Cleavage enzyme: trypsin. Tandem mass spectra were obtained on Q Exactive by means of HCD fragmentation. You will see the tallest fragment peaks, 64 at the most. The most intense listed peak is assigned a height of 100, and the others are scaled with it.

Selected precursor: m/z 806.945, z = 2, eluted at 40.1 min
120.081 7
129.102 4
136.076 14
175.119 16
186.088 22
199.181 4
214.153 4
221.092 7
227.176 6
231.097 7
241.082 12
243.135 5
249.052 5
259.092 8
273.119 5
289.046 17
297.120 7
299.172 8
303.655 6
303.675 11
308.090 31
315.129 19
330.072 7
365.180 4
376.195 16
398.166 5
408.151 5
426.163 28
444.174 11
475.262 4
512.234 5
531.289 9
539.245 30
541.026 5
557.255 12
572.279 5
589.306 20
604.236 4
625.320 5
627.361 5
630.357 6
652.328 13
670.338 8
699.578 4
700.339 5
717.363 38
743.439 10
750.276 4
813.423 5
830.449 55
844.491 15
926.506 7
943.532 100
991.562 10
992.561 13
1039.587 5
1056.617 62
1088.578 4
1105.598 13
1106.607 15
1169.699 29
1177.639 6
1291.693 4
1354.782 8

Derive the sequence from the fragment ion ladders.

Precursor (2+) at m/z 806.945: neutral mass 1611.875 Da.

y series read C-terminus first; origin at water plus a proton (19.018):
y1 175.119: +156.101 = R
y3 376.195: +201.076 = a gap that fits N + S (order open)
y4 475.262: +99.067 = V
y5 589.306: +114.044 = N
y6 717.363: +128.057 = Q
y7 830.449: +113.086 = L/I
y8 943.532: +113.083 = L/I
y9 1056.617: +113.085 = L/I
y10 1169.699: +113.082 = L/I
y12 1354.782: +185.083 = a gap that fits A + N, or G + Q (order open)
Mass difference, last y ion to MH+: 258.10 = tentatively E + E

b series read N-terminus first; origin at a proton (1.007):
b2 259.092: +258.085 = tentatively E + E
b4 444.174: +185.082 = a gap that fits A + N, or G + Q (order open)
b5 557.255: +113.081 = L/I
b6 670.338: +113.083 = L/I

Reading, N- to C-terminus: [258.085][185.082]LLLLQNV[201.076]R (unresolved stretches are given as masses). Read L as L or I.

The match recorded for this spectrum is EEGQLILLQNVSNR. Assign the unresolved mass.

The gap of 258.085 is EE, calculated 258.085.
The gap of 185.082 is GQ, calculated 185.080.
The gap of 201.076 is SN, calculated 201.075.
Total: 1611.858 Da calculated, 1611.875 Da from the precursor.

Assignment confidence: 90%
Assignments:
  175.119 y(1)+
  376.195 y(3)+
  475.262 y(4)+
  589.306 y(5)+
  717.363 y(6)+
  830.449 y(7)+
  943.532 y(8)+
  1056.617 y(9)+
  1169.699 y(10)+
  1354.782 y(12)+
  259.092 b(2)+
  444.174 b(4)+
  557.255 b(5)+
  670.338 b(6)+
  572.279 y(5)-NH3+
  700.339 y(6)-NH3+
  813.423 y(7)-NH3+
  926.506 y(8)-NH3+
  1039.587 y(9)-NH3+
  241.082 b(2)-H2O+
  426.163 b(4)-H2O+
  539.245 b(5)-H2O+
  652.328 b(6)-H2O+
  231.097 a(2)+
  186.088 int. GQ
  199.181 int. LI-CO
  227.176 int. LI
  297.120 int. EGQ-H2O
  299.172 int. GQL
  315.129 int. EGQ
Probable co-eluting peptide: YGTNANFTLVQLDR/2 at m/z 806.41, with b(2)+ 221.092, y(4)+ 531.289, y(5)+ 630.357, y(6)+ 743.439, y(7)+ 844.491, y(8)+ 991.562, y(9)+ 1105.598